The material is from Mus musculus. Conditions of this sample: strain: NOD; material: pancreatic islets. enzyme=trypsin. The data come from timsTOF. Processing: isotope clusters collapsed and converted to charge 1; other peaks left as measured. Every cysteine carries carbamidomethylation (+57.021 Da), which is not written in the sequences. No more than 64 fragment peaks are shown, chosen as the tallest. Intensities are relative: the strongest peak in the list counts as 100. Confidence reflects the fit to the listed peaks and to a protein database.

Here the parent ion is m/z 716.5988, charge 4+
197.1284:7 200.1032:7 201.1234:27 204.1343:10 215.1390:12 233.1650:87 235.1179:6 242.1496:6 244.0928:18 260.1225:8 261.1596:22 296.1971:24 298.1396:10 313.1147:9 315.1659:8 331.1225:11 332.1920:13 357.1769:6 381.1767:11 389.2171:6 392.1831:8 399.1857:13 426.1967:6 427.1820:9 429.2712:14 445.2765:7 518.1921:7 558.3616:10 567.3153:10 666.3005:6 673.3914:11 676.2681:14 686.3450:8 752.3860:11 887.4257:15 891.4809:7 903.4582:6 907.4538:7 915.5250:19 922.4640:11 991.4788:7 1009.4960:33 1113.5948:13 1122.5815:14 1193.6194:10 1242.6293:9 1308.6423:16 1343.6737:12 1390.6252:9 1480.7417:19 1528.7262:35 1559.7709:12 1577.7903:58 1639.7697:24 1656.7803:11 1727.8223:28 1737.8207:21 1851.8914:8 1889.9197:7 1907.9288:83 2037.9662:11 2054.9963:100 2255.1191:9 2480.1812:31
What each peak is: none
Call: unknown
Precursor neutral mass: 2862.366 Da